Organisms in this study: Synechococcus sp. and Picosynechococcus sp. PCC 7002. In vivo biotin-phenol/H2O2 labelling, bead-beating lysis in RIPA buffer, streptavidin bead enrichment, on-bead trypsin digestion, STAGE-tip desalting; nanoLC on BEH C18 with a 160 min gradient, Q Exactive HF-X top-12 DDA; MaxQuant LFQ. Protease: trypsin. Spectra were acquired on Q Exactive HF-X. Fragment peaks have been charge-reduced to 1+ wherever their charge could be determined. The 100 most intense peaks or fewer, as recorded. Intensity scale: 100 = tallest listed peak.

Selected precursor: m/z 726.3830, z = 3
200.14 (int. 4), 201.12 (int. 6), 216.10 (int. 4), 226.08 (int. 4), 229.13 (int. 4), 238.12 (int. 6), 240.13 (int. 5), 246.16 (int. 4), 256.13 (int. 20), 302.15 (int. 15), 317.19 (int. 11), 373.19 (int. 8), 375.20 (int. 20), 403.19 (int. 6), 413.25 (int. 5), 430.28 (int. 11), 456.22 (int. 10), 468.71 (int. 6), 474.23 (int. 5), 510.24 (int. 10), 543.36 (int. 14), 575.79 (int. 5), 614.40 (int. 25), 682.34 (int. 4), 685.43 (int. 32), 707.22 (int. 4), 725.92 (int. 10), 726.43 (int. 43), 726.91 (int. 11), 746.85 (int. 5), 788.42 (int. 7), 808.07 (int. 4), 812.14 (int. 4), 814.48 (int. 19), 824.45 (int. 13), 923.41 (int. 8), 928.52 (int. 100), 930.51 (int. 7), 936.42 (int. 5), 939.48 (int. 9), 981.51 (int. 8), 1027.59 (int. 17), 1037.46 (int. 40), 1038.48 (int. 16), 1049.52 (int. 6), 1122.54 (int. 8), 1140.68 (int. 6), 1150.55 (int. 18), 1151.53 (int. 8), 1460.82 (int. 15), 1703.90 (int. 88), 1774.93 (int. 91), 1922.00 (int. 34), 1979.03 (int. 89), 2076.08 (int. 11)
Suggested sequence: TPGFAGADLANLVNEAALLAAR with a sodium ion in place of a proton (+21.982 Da); the site is not settled
ID confidence: 90%
Source protein: ATP-dependent zinc metalloprotease FtsH (ftsH4, A0ABT6F0N9) | Residues: 373-394 | Measured neutral mass: 2176.127 Da
Interpreted peaks: {"928.52": "y9", "1774.93": "y18", "1979.03": "y20", "1703.90": "y17", "1037.46": "b11", "1922.00": "y19", "685.43": "y7", "614.40": "y6", "256.13": "b3", "375.20": "a4", "814.48": "y8", "1150.55": "b12", "1027.59": "y10", "302.15": "internal PGF", "543.36": "y5", "317.19": "y3", "2076.08": "y21", "430.28": "y4", "456.22": "b5-H2O", "923.41": "b10", "981.51": "y20-NH3²⁺", "373.19": "internal PGFA", "788.42": "y15²⁺", "238.12": "b3-H2O", "403.19": "b4", "474.23": "b5", "413.25": "y4-NH3", "246.16": "y2", "229.13": "y2-NH3"}